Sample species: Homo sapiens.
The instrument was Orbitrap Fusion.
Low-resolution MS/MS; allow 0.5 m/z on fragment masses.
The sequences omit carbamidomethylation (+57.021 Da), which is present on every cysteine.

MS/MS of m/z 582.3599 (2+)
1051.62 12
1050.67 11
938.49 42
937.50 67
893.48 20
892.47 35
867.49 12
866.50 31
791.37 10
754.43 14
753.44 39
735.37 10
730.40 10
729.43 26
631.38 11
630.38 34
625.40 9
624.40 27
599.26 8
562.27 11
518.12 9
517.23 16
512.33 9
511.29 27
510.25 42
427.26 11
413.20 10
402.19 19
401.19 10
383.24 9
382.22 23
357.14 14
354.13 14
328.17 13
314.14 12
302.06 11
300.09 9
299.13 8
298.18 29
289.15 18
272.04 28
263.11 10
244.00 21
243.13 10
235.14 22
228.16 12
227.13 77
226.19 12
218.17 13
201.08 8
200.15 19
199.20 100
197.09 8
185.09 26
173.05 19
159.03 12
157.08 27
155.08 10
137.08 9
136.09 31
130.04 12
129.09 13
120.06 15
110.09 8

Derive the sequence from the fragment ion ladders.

Since the precursor at m/z 582.3599 has charge 2+, its neutral mass is 1162.705 Da.

Beginning at water plus a proton (19.018), read the y ions from the C-terminus:
y? 155.08: +136.06 = a gap, not read here
y? 382.22: +227.14 = perhaps A + R, or K/Q + V, or L/I + N (order unknown)
y? 511.29: +129.07 = E
y? 624.40: +113.11 = L/I
y? 753.44: +129.04 = E
y? 866.50: +113.06 = L/I
y? 937.50: +71.00 = A
y? 1050.67: +113.17 = L/I
Remaining mass between the last y ion and MH+: 113.04 = L/I

b series, read from the N-terminus, beginning at a proton (1.007):
b2 227.13: +226.12 = perhaps E + P, or L/I + L/I (order unknown)
b3 298.18: +71.05 = A

Partial sequence: LLALELE[227.14 Da][136.06 Da]. L stands for leucine or isoleucine, which have the same mass.

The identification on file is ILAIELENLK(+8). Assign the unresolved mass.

NL accounts for the 227.14 gap (calc. 227.127).
K(+8) accounts for the 136.06 gap (calc. 136.109).
Its calculated mass is 1162.705 Da, and the precursor gives 1162.705.

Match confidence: 99%
Matched peaks: 155.08: y1 | 199.20: a2 | 227.13: b2 | 298.18: b3 | 382.22: y3 | 511.29: y4 | 512.33: y4 13C | 624.40: y5 | 625.40: y5 13C | 735.37: y6-H2O | 753.44: y6 | 754.43: y6 13C | 866.50: y7 | 867.49: y7 13C | 937.50: y8 | 938.49: y8 13C | 1050.67: y9